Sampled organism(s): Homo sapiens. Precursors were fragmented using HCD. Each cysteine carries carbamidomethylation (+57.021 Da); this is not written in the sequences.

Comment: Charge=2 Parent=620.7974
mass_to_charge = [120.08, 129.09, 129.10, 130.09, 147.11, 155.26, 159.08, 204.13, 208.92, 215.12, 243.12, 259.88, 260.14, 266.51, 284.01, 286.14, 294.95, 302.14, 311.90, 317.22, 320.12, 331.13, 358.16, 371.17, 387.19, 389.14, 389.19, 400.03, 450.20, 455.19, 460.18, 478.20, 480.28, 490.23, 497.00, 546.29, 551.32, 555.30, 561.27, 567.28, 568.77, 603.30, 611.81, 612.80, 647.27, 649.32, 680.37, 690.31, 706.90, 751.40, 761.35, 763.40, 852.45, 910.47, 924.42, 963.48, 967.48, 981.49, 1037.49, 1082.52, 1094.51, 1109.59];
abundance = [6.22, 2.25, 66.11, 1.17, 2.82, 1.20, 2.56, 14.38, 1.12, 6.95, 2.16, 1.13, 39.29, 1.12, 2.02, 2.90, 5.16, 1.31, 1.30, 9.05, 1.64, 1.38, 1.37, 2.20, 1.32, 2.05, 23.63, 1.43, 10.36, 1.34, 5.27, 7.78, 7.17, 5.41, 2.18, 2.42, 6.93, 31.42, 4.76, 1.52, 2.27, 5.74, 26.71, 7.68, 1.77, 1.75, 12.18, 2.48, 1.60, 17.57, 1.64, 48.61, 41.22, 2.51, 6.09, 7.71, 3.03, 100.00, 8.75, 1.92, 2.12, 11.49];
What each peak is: 260.14 (b(2)); 389.19 (b(3)); 1037.49 (b(9)); 924.42 (b(8)); 490.23 (b(4)); 561.27 (b(5)); 690.31 (b(6)); 371.17 (b(3)-H2O); 243.12 (b(2)-NH3); 1094.51 (b(10)); 761.35 (b(7))
Top candidate: MKETAEAYLGQ - 95%
Modifications: none
Chemical formula: C53H85N13O19S
Calculated monoisotopic mass: 1239.5805 Da
Precursor mass error: -0.2 ppm
Backbone bonds with an ion: 9 of 10